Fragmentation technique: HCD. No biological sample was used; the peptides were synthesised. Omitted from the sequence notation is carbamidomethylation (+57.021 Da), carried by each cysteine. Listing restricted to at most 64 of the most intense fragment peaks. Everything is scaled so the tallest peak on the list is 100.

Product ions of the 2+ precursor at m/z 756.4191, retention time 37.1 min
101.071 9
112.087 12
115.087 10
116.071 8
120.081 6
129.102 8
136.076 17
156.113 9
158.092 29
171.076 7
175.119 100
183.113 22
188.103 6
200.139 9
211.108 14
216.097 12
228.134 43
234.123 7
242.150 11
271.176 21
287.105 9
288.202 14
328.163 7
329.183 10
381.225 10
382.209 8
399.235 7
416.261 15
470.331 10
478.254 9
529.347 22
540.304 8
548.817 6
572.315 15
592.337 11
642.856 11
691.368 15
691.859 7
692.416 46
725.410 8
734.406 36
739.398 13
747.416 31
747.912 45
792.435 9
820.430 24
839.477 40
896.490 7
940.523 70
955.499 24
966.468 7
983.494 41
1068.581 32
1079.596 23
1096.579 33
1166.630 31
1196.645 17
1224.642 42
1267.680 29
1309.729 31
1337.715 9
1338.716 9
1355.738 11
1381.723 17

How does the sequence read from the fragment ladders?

Since the precursor at m/z 756.4191 has charge 2+, its neutral mass is 1510.824 Da.

y ladder, starting at 19.018 for water plus a proton, read from the C-terminus:
y1 175.119: +156.101 = R
y2 288.202: +113.083 = L/I
y3 416.261: +128.059 = Q
y4 529.347: +113.086 = L/I
y6 839.477: +310.130 = perhaps F + Y (order unknown)
y7 940.523: +101.046 = T
Remaining mass between the last y ion and MH+: 571.31 = unidentified residues

The b ions, taken from the N-terminus, build up from a proton (1.007):
b2 228.134: +227.127 = perhaps A + R, or L/I + N, or Q + V (order unknown)
b3 329.183: +101.049 = T
b5 572.315: +243.132 = perhaps D + K, or R + S (order unknown)
b7 820.430: +248.115 = perhaps F + T (order unknown)
b8 983.494: +163.064 = Y
b9 1096.579: +113.085 = L/I
b10 1224.642: +128.063 = Q
b11 1337.715: +113.073 = L/I
From the last b ion to the whole peptide (MH+, less water): 156.11 = R

b 820.430 plus y 839.477 differs from the neutral mass plus two protons by 147.07 = F

Together the steps give <227.127>T<243.132>TFYLQLR, with each open stretch written as its mass. Mass does not tell L from I, so L stands for either.

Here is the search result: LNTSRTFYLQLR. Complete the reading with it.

The gap of 227.127 is LN, calculated 227.127.
The gap of 243.132 is SR, calculated 243.133.
Calculated mass 1510.826 Da; observed 1510.824 Da.

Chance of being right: 0.99
Fragment ions: 175.119: y1, 288.202: y2, 416.261: y3, 529.347: y4, 839.477: y6, 940.523: y7, 548.817: y8(2+), 592.337: y9(2+), 642.856: y10(2+), 228.134: b2, 329.183: b3, 572.315: b5, 820.430: b7, 983.494: b8, 1096.579: b9, 1224.642: b10, 1337.715: b11, 158.092: y1-NH3, 271.176: y2-NH3, 399.235: y3-NH3, 1079.596: y8-NH3, 540.304: y8-NH3(2+), 1166.630: y9-NH3, 1267.680: y10-NH3, 1381.723: y11-NH3, 691.368: y11-NH3(2+), 211.108: b2-NH3, 966.468: b8-NH3, 200.139: a2, 792.435: a7, 955.499: a8, 1068.581: a9, 1196.645: a10, 1309.729: a11, 747.416: p-H2O(2+), 747.912: p-NH3(2+), 188.103: int NT-CO, 216.097: int NT, 242.150: int LQ, 101.071: imm. Q, 112.087: imm. R-NH3, 120.081: imm. F, 136.076: imm. Y, 1338.716: b11 isotope